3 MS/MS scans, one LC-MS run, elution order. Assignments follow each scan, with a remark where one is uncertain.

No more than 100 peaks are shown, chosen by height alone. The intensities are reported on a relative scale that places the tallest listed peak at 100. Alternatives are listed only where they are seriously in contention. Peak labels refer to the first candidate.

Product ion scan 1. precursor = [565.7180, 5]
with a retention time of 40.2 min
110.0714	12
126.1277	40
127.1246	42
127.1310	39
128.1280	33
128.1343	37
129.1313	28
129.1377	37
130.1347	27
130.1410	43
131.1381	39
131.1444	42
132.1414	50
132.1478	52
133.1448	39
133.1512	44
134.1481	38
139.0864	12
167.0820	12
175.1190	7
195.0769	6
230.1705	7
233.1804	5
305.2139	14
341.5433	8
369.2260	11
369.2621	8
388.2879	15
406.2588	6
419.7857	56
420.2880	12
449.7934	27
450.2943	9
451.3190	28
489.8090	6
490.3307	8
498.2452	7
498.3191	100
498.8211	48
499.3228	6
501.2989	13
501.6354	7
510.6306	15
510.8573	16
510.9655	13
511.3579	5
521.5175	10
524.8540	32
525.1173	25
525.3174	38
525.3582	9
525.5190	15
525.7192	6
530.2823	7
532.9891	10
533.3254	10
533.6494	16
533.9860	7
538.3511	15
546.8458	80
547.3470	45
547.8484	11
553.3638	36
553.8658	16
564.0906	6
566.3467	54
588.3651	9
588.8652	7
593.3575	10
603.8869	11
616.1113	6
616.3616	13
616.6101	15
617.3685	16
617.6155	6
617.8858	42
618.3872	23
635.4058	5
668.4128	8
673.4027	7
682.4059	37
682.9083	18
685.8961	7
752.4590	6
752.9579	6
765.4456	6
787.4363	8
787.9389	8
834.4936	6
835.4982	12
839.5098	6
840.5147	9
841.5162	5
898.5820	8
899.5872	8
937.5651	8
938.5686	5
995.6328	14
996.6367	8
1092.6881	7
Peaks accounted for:
  175.1190 y1 +R
  369.2260 y3 +PP
  898.5820 y5 +PK(tmtpro)
  449.7934 y5²⁺
  995.6328 y6 +P
  498.3191 y6²⁺
  1092.6881 y7 +P
  546.8458 y7²⁺
  489.8090 y6-NH3²⁺
  305.2139 cleaved tag
  126.1277 reporter
  127.1246 reporter
  127.1310 reporter
  128.1280 reporter
  128.1343 reporter
  129.1313 reporter
  129.1377 reporter
  130.1347 reporter
  130.1410 reporter
  131.1381 reporter
  131.1444 reporter
  132.1414 reporter
  132.1478 reporter
  133.1448 reporter
  133.1512 reporter
  134.1481 reporter
  450.2943 y5²⁺ isotope
  498.8211 y6²⁺ isotope
  499.3228 y6²⁺ 2nd isotope
  547.3470 y7²⁺ isotope
  547.8484 y7²⁺ 2nd isotope
  899.5872 y5 isotope
  996.6367 y6 isotope
Possible identities:
* (tmtpro)-LSSLNLTPDPEMEPPPK(tmtpro)PPR with an M+1 precursor (possible, 50%)
* anything else (possible, 50%)

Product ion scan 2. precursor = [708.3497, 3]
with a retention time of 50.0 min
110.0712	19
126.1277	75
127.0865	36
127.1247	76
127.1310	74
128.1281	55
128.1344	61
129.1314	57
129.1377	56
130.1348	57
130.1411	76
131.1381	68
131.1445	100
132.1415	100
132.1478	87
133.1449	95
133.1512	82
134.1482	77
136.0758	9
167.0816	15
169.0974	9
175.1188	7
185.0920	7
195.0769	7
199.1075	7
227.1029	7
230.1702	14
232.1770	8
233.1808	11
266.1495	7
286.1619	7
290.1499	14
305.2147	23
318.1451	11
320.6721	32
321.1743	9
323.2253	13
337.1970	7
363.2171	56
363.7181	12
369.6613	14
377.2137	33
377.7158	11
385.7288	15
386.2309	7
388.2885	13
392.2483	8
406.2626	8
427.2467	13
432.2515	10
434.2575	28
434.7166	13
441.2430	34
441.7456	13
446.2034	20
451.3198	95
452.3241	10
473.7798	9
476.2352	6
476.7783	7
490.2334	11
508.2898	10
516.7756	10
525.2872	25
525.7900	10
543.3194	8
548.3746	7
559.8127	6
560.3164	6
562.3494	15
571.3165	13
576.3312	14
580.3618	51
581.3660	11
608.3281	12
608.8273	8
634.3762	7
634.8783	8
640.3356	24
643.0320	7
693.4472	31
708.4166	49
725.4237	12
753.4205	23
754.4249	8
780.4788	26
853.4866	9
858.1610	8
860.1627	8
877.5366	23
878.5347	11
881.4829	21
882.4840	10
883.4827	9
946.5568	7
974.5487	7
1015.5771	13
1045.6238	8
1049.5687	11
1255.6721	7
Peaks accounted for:
  451.3198 y1 +K(tmtpro)
  580.3618 y2 +E
  693.4472 y3 +L
  780.4788 y4 +S
  877.5366 y5 +P
  434.2575 b1 +(tmtpro)-E
  571.3165 b2 +H
  286.1619 b2²⁺
  369.6613 b3²⁺ +S(ph)
  490.2334 b5²⁺ +LQ
  562.3494 y2-H2O
  946.5568 y6-H3PO4
  473.7798 y6-H3PO4²⁺
  1045.6238 y7-H3PO4
  640.3356 b3-H3PO4
  320.6721 b3-H3PO4²⁺
  753.4205 b4-H3PO4
  377.2137 b4-H3PO4²⁺
  881.4829 b5-H3PO4
  441.2430 b5-H3PO4²⁺
  406.2626 a1
  543.3194 a2
  167.0816 int(PS-H2O)
  185.0920 int(PS)
  110.0712 immonium H
  305.2147 cleaved tag
  126.1277 reporter
  127.1247 reporter
  127.1310 reporter
  128.1281 reporter
  128.1344 reporter
  129.1314 reporter
  129.1377 reporter
  130.1348 reporter
  130.1411 reporter
  131.1381 reporter
  131.1445 reporter
  132.1415 reporter
  132.1478 reporter
  133.1449 reporter
  133.1512 reporter
  134.1482 reporter
  321.1743 b3-H3PO4²⁺ isotope
  377.7158 b4-H3PO4²⁺ isotope
  441.7456 b5-H3PO4²⁺ isotope
  452.3241 y1 isotope
  581.3660 y2 isotope
  754.4249 b4-H3PO4 isotope
  878.5347 y5 isotope
  882.4840 b5-H3PO4 isotope
  883.4827 b5-H3PO4 2nd isotope
Possible identities:
* (tmtpro)-EHS(ph)LQVS(ph)PSLEK(tmtpro) with an M+1 precursor (probable, 90%)
Calculated mass: 2121.0405 Da
Order not fixed by the main ion series: L4-Q5, V6-S7

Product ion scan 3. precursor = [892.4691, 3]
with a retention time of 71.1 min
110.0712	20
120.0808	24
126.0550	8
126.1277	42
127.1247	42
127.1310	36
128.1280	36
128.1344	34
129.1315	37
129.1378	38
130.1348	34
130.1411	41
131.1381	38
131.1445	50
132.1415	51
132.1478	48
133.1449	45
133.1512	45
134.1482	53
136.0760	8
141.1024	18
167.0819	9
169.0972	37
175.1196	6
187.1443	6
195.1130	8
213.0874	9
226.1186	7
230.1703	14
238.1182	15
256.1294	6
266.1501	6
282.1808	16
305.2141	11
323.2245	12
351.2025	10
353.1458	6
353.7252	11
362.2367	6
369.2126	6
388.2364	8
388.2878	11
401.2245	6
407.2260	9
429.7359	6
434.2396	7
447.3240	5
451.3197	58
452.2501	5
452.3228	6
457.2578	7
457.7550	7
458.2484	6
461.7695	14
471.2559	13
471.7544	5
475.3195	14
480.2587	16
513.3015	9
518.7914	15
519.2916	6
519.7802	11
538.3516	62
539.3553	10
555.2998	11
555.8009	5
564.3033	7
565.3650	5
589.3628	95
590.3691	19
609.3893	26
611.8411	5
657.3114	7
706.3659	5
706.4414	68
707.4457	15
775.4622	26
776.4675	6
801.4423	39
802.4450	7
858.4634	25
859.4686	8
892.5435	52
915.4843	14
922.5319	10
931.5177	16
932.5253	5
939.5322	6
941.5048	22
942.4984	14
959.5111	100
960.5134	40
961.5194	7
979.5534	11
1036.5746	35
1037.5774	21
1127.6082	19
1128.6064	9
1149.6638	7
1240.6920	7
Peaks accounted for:
  451.3197 y1 +K(tmtpro)
  538.3516 y2 +S
  609.3893 y3 +A
  706.4414 y4 +P
  353.7252 y4²⁺
  362.2367 b1 +(tmtpro)-G
  475.3195 b2 +L
  589.3628 b3 +N
  801.4423 b5 +PD
  858.4634 b6 +G
  959.5111 b7 +T
  1127.6082 b9 +PA
  1240.6920 b10 +L
  775.4622 y5-H3PO4
  388.2364 y5-H3PO4²⁺
  922.5319 y6-H3PO4
  461.7695 y6-H3PO4²⁺
  979.5534 y7-H3PO4
  1036.5746 y8-H3PO4
  518.7914 y8-H3PO4²⁺
  1149.6638 y9-H3PO4
  941.5048 b7-H2O
  447.3240 a2
  931.5177 a7
  141.1024 int(PA-CO)
  169.0972 int(PA)
  213.0874 int(PD)
  238.1182 int(GTP-H2O)
  256.1294 int(GTP)
  282.1808 int(PAL)
  369.2126 int(PALS)
  120.0808 immonium F
  305.2141 cleaved tag
  126.1277 reporter
  127.1247 reporter
  127.1310 reporter
  128.1280 reporter
  128.1344 reporter
  129.1315 reporter
  129.1378 reporter
  130.1348 reporter
  130.1411 reporter
  131.1381 reporter
  131.1445 reporter
  132.1415 reporter
  132.1478 reporter
  133.1449 reporter
  133.1512 reporter
  134.1482 reporter
  452.3228 y1 isotope
  519.2916 y8-H3PO4²⁺ isotope
  539.3553 y2 isotope
  590.3691 b3 isotope
  707.4457 y4 isotope
  776.4675 y5-H3PO4 isotope
  802.4450 b5 isotope
  859.4686 b6 isotope
  932.5253 a7 isotope
  960.5134 b7 isotope
  961.5194 b7 2nd isotope
  1037.5774 y8-H3PO4 isotope
  1128.6064 b9 isotope
Possible identities:
* (tmtpro)-GLNPDGTPALSTLGGFS(ph)PASK(tmtpro) (confident, 99%)
Calculated mass: 2674.3864 Da
Precursor mass error: -0.4 ppm
Order not fixed by the main ion series: P4-D5, P8-A9, S11-S17

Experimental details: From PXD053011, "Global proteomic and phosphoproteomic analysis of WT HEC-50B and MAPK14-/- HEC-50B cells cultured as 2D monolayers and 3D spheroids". The sample derives from Homo sapiens. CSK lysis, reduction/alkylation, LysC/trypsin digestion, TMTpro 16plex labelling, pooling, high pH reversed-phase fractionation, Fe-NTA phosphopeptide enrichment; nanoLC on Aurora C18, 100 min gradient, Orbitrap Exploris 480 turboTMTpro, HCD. Recorded for this sample: strain: HEC-50B; material: cells; time: 12 days culture; extract: phosphopeptides (Fe-NTA enrichment); mixed conditions: wild type and MAPK14 knockout, 2D monolayer and 3D spheroid; fraction: 1. The proteins had been digested by trypsin. Acquisition: HCD on Orbitrap Exploris 480.